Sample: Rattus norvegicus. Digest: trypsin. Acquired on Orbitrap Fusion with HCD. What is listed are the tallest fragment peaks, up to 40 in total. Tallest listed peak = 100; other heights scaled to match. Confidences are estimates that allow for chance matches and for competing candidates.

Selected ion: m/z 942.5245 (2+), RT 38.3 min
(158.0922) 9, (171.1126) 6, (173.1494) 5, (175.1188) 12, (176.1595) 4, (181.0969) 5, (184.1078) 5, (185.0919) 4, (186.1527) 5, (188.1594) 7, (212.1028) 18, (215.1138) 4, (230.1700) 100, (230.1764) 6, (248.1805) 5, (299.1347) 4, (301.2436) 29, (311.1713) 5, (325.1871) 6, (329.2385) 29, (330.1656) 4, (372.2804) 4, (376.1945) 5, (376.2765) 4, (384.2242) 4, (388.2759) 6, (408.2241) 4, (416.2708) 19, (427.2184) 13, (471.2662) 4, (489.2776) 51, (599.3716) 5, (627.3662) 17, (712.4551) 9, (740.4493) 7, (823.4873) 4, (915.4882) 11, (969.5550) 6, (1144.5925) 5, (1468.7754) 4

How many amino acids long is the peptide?
The peptide has 16 residues.

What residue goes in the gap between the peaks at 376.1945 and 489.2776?
Difference 113.0831, in line with leucine or isoleucine (L/I) (residue mass 113.0841).

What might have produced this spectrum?
(tmt)-VSPNITQPTLDLGSGR, near certain

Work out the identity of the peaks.
230.1700,cleaved tag
489.2776,y5+
301.2436,a1+
329.2385,b1+
416.2708,b2+
212.1028,int. PN
627.3662,b4+
427.2184,int. PTLD
175.1188,y1+
915.4882,y9+
158.0922,y1-NH3+
712.4551,a5+
740.4493,b5+
388.2759,a2+
325.1871,int. PNI
969.5550,b7+
171.1126,int. LG
599.3716,a4+
376.1945,y4+
1144.5925,y11+
184.1078,int. PN-CO
1468.7754,y14+
299.1347,int. SPN
823.4873,b6-H2O+
215.1138,y2-NH3+
471.2662,y5-H2O+
185.0919,int. SP
330.1656,int. TLD

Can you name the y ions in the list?
y1, y4, y5, y9, y11 and y14.

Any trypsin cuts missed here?
None.

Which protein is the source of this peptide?
Polynucleotide 5'-hydroxyl-kinase NOL9 (Nol9, A0A8I5YBW7), residues 127 to 142.

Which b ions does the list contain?
b1, b2, b4, b5 and b7.